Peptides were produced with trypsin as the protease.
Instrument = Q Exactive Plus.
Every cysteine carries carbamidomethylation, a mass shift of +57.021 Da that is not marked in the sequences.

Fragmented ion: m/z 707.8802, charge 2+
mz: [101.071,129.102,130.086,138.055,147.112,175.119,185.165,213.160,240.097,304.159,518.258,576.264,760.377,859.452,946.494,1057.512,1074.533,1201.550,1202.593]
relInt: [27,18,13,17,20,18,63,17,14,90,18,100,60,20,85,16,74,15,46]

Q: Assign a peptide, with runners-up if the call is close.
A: {"VLQQSVLEVDER": 0.99}

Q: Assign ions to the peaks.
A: 101.071 (imm(Q)), 175.119 (y1), 185.165 (a2), 213.160 (b2), 304.159 (y2), 518.258 (y4), 760.377 (y6), 859.452 (y7), 946.494 (y8), 1057.512 (y9-NH3), 1074.533 (y9), 1202.593 (y10)

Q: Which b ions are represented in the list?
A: b2.

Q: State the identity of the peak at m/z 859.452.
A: The signal at m/z 859.452 is annotated y7: the last 7 residues (VLEVDER), charge 1+.

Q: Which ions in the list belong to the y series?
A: y1, y2, y4, y6, y7, y8, y9 and y10.